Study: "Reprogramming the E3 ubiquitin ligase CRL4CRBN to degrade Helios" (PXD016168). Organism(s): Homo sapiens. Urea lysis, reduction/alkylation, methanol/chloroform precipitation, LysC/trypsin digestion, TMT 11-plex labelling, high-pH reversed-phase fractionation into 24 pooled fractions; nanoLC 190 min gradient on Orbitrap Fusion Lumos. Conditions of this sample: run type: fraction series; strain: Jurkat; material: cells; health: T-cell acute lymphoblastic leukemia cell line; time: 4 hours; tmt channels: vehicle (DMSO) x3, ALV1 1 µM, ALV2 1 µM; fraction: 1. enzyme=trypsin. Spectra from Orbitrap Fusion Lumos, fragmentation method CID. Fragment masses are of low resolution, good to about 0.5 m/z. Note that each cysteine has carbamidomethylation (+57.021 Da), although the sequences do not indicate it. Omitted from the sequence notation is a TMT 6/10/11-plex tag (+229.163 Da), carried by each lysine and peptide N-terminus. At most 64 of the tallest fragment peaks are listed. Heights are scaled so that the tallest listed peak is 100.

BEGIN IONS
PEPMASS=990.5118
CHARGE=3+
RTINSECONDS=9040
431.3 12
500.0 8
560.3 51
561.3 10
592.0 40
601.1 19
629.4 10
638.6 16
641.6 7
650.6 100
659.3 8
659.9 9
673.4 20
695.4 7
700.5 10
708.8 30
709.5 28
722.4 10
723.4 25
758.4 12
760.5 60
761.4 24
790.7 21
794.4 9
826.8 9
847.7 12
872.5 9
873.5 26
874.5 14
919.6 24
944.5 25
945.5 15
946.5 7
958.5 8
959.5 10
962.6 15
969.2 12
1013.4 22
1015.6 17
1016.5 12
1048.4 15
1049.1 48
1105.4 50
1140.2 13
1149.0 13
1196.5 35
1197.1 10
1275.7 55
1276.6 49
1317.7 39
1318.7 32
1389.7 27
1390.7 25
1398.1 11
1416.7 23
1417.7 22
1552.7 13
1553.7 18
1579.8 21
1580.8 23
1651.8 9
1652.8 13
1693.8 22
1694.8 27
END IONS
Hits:
* QSLAENSGTTVVYNPYAALSIEQQR via the M+1 peak 85%
Calculated monoisotopic mass: 2967.5141 Da
Backbone bonds with an ion: 16 of 24
Protein: Probable ATP-dependent RNA helicase DHX35 (DHX35, Q9H5Z1)
Residues: 27-51
Species: Homo sapiens
Neutral mass: 2968.514 Da (M+1 peak)
Annotated peaks: 431.3: y3, 560.3: y4, 673.4: y5, 760.5: y6, 873.5: y7, 944.5: y8, 1015.6: y9, 1275.7: y11, 638.6: y11²⁺, 1389.7: y12, 695.4: y12²⁺, 1552.7: y13, 1651.8: y14, 826.8: y14²⁺, 1049.1: y19²⁺, 629.4: b4, 758.4: b5, 872.5: b6, 959.5: b7, 1317.7: b11, 1416.7: b12, 708.8: b12²⁺, 1579.8: b13, 790.7: b13²⁺, 1693.8: b14, 847.7: b14²⁺, 1048.4: b18²⁺, 1105.4: b19²⁺, 1398.1: b24²⁺, 1196.5: b21-H2O²⁺, 561.3: y4 iso1, 761.4: y6 iso1, 874.5: y7 iso1, 945.5: y8 iso1, 1276.6: y11 iso1, 1318.7: b11 iso1, 1390.7: y12 iso1, 1417.7: b12 iso1, 1580.8: b13 iso1, 1694.8: b14 iso1